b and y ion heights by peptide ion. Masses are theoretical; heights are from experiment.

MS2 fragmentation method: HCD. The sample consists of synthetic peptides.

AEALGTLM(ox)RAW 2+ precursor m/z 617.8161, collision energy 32
201.087	75	b2+
205.097	6	y1+
272.124	83	b3+
276.134	2	y2+
385.208	4	b4+
397.205	2	y6++
425.716	1	y7++
432.235	9	y3+
442.230	1	b5+
480.253	1	b9++
482.258	5	y8++
517.776	2	y9++
543.277	1	b6+
579.271	16	y4+
692.355	18	y5+
793.403	19	y6+
850.424	100	y7+
959.498	2	b9+
963.508	21	y8+
1030.535	4	b10+
1034.545	19	y9+

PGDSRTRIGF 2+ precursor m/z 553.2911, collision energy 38
155.081	5	b2+
166.086	10	y1+
223.108	7	y2+
270.108	5	b3+
336.192	2	y3+
385.699	9	b7++
418.741	100	y7++
470.752	4	b9++
476.254	6	y8++
492.293	3	y4+
504.765	3	y9++
513.242	2	b5+
593.341	8	y5+

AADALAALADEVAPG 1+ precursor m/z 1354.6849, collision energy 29
173.092	2	y2+
258.108	4	b3+
329.146	12	b4+
442.230	37	b5+
513.267	59	b6+
584.304	100	b7+
697.388	80	b8+
768.425	40	b9+
883.452	25	b10+
1012.495	39	b11+
1111.563	18	b12+
1182.600	7	b13+

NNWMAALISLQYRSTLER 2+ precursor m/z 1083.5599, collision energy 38
175.119	84	y1+
229.093	100	b2+
415.172	84	b3+
417.246	8	y3+
546.213	9	b4+
605.325	10	y5+
617.250	21	b5+
688.287	9	b6+
969.517	9	y16++
1252.664	11	y10+
1365.749	8	y11+

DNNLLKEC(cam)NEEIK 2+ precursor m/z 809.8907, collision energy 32
147.113	40	y1+
230.077	77	b2+
260.197	53	y2+
344.120	98	b3+
389.239	11	y3+
457.204	72	b4+
518.282	9	y4+
570.288	17	b5+
581.792	9	y9++
615.775	11	b10++
632.325	13	y5+
638.334	13	y10++
680.296	4	b11++
695.356	15	y11++
752.377	28	y12++
792.356	51	y6+
827.426	15	b7+
921.398	81	y7+
987.456	6	b8+
1049.493	100	y8+
1101.499	6	b9+
1162.577	77	y9+
1230.542	6	b10+
1275.661	13	y10+
1359.584	19	b11+
1472.669	2	b12+

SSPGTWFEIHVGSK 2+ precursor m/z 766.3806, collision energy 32
147.113	6	y1+
175.071	7	b2+
234.145	5	y2+
291.166	31	y3+
329.146	2	b4+
390.235	24	y4+
430.193	2	b5+
458.748	1	y8++
527.294	39	y5+
551.788	4	y9++
602.311	7	y10++
616.273	1	b6+
630.822	7	y11++
640.378	22	y6+
679.349	100	y12++
722.865	4	y13++
769.420	32	y7+
916.489	65	y8+
1102.568	41	y9+
1142.526	2	b10+
1203.616	13	y10+
1241.595	1	b11+
1260.637	22	y11+
1357.690	8	y12+